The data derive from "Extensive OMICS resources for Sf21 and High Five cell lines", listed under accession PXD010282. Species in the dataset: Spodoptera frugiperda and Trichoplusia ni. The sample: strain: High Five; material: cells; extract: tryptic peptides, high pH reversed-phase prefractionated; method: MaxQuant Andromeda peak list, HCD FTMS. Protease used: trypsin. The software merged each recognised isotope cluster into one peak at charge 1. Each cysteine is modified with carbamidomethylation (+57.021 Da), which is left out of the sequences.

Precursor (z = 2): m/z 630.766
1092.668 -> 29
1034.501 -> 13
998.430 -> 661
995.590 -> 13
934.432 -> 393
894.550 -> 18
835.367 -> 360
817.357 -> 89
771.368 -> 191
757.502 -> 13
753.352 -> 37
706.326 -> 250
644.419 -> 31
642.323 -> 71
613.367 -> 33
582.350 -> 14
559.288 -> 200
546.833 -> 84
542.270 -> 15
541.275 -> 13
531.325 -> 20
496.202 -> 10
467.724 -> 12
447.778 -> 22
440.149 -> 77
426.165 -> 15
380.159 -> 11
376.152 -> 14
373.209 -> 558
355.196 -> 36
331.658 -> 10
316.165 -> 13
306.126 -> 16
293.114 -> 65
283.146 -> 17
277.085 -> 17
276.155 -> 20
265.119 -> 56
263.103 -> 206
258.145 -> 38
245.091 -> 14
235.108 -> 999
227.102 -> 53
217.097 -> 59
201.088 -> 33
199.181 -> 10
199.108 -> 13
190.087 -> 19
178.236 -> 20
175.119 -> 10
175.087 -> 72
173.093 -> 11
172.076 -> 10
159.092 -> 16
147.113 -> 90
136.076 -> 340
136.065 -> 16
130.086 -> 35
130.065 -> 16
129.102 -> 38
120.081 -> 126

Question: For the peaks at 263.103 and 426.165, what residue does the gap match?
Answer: Spacing 163.062 -> tyrosine (Y), residue mass 163.063.

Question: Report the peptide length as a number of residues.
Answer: Peptide length = 9 residues.

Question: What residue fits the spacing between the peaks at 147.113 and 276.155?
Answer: The residue mass of glutamate (E) is 129.043, which matches the gap of 129.042.

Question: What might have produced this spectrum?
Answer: DFYEM[Oxidation]WPEK, 99%

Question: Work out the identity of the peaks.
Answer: 147.11 y1 +K, 276.16 y2 +E, 373.21 y3 +P, 559.29 y4 +W, 706.33 y5 +M[Oxidation], 835.37 y6 +E, 998.43 y7 +Y, 263.10 b2 +DF, 426.17 b3 +Y, 129.10 y1-H2O, 130.09 y1-NH3, 258.15 y2-H2O, 355.20 y3-H2O, 541.28 y4-H2O, 642.32 y5-CH4SO, 771.37 y6-CH4SO, 817.36 y6-H2O, 934.43 y7-CH4SO, 245.09 b2-H2O, 235.11 a2, 199.11 internal-PE-CO, 227.10 internal-PE, 265.12 internal-YE-CO, 277.09 internal-EM[Oxidation], 293.11 internal-YE, 440.15 internal-YEM[Oxidation], 120.08 immonium F, 136.08 immonium Y, 159.09 immonium W